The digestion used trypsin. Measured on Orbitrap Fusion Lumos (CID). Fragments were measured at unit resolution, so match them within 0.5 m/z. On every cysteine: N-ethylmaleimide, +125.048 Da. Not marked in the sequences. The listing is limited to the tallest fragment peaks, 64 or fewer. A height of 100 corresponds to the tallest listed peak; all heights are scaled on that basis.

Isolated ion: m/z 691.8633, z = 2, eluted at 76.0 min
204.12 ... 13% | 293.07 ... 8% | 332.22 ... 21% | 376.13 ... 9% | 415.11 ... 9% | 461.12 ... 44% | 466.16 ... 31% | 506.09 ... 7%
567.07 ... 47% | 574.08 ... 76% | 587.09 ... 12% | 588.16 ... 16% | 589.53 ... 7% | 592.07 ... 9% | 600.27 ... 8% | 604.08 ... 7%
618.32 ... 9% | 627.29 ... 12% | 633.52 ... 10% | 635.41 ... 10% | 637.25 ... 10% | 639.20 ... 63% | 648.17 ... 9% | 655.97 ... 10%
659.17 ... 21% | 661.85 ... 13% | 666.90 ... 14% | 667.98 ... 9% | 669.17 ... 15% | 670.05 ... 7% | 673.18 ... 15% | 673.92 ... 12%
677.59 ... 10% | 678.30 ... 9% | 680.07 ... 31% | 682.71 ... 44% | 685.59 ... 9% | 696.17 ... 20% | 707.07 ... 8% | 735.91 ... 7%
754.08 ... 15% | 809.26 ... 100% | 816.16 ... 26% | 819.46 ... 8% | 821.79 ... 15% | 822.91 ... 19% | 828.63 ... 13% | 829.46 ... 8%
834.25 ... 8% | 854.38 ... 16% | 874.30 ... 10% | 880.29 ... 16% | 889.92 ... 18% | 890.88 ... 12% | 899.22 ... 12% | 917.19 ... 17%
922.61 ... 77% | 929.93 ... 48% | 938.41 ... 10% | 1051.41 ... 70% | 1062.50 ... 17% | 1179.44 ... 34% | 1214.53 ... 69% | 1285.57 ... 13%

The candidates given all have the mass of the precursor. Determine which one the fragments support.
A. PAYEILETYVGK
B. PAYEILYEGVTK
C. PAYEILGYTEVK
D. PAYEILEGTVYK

Choice A (PAYEILETYVGK). The b and y ions that match come to 15 for A, 9 for B, 10 for C and 11 for D.

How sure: 99%
Marked peaks: [(809.26, "y7"), (922.61, "y8"), (574.08, "b5"), (1051.41, "y9"), (1214.53, "y10"), (567.07, "y5"), (461.12, "b4"), (682.71, "precursor-H2O²⁺"), (1179.44, "b10"), (466.16, "y4"), (816.16, "b7"), (332.22, "b3"), (696.17, "y6"), (1062.50, "b9-H2O"), (917.19, "b8"), (669.17, "b6-H2O"), (1285.57, "y11"), (204.12, "y2"), (899.22, "b8-H2O"), (678.30, "y6-H2O"), (670.05, "b6-H2O iso1")]